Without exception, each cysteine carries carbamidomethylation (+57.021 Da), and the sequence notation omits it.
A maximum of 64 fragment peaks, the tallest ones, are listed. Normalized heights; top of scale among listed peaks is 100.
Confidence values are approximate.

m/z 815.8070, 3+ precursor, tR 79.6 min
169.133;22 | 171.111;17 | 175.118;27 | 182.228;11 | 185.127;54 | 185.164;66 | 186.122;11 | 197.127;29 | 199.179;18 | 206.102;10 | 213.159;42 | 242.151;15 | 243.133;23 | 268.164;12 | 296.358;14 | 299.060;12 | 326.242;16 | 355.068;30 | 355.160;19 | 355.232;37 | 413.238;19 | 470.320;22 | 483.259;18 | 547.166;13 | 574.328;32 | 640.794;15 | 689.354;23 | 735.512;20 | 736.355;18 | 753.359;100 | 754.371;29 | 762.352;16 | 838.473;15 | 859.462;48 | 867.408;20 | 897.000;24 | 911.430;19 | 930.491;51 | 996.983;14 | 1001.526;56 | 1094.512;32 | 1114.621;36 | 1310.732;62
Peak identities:
- y14, 1310.732
- y11, 1001.526
- b2, 185.127
- y10, 930.491
- y9, 859.462
- b4, 355.232
- y12, 1114.621
- y6, 574.328
- y1, 175.118
- y19++, 897.000
- y7, 689.354
- internal PGEA, 355.160
- internal AGI, 242.151
Suggested sequence: ALIGLGKPGEAKPVLAAGIDAALSGR
Confidence: 90%
Theoretical neutral mass: 2444.4115 Da | From protein: Uncharacterized protein (NITMOv2_2447, A0A0K2GD27) | Residues: 61-86 | Taxon: Nitrospira moscoviensis | Neutral mass: 2444.399 Da | Order not fixed by the main ion series: A1-L2, I3-G4, L5-K7, P8-K12, P13-V14, G18-I19, A21-G25

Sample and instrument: Sample from Nitrospira moscoviensis. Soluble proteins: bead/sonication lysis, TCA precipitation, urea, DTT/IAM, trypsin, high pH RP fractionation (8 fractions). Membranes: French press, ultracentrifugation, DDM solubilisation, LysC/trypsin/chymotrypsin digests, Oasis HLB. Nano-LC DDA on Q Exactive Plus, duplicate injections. Conditions of this sample: run type: fraction series; strain: M-1; genome: NZ_CP011801.1; material: cells; medium: NOB mineral salts medium with nitrite; setting: membrane bioreactor, steady state; extract: soluble protein fraction, high pH reversed-phase fractionated; fraction: high pH fraction 7. The proteins had been digested by trypsin.